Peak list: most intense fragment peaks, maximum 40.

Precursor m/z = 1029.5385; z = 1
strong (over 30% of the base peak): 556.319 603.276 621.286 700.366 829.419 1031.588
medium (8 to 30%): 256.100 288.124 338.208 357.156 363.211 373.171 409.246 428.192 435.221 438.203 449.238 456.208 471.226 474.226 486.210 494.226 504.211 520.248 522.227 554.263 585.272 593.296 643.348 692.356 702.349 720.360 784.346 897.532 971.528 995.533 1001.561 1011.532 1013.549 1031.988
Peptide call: VTEGSFVYK (99%)
Modified residues: none | Formula: C48H72N10O15 | Theoretical neutral mass: 1028.5179 Da | Precursor mass error: +13.0 ppm | Intensity explained: 60% | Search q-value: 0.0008 | Protein: Rab GDP dissociation inhibitor beta (GDI2, P50395) | Protein's organism: Homo sapiens | Order not fixed by the main ion series: V1-T2, Y8-K9
Labelled peaks: [(409.25, "y3"), (556.32, "y4"), (643.35, "y5"), (700.37, "y6"), (829.42, "y7"), (474.23, "b5"), (621.29, "b6"), (720.36, "b7"), (456.21, "b5-H2O"), (603.28, "b6-H2O"), (702.35, "b7-H2O"), (593.30, "a6"), (692.36, "a7"), (1011.53, "prec-H2O"), (288.12, "internal TEG")]

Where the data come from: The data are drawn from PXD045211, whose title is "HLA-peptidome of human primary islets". Sample source (organism): Homo sapiens. Conditions of this sample: material: pancreatic islets; clinical group: non-diabetic donor; treatment: none (untreated); extract: HLA class I-bound peptides (W6/32 immunoprecipitation). The samples were not digested with a protease. These spectra were measured on timsTOF SCP.